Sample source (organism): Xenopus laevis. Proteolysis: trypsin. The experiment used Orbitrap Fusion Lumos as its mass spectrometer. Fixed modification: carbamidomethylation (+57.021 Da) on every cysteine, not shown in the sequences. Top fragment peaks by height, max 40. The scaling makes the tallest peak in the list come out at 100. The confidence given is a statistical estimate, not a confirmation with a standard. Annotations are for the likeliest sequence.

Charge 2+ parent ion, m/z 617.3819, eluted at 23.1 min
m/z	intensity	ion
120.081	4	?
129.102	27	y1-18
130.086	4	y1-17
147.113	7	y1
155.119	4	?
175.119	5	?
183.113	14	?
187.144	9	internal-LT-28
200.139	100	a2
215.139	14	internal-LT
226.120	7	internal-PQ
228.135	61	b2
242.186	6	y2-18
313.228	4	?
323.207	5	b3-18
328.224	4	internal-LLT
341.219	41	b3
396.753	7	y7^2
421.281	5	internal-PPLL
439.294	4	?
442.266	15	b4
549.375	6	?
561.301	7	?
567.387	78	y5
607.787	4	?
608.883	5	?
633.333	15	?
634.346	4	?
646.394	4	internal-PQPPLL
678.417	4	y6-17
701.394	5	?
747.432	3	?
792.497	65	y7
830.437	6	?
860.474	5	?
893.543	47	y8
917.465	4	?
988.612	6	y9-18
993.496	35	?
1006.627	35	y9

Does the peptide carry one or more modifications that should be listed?
The answer is no.

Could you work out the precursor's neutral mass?
The value is 1232.749 Da, the product of (m/z − 1.00728) and 2.

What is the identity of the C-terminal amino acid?
Lysine [K].

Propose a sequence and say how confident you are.
NLLTPQPPLLK (very high, 99%)

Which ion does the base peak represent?
The ion observed at m/z 200.139 is a2. It represents the first 2 residues (NL), charge 1+, minus CO.

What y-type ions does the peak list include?
y1, y5, y7, y8 and y9.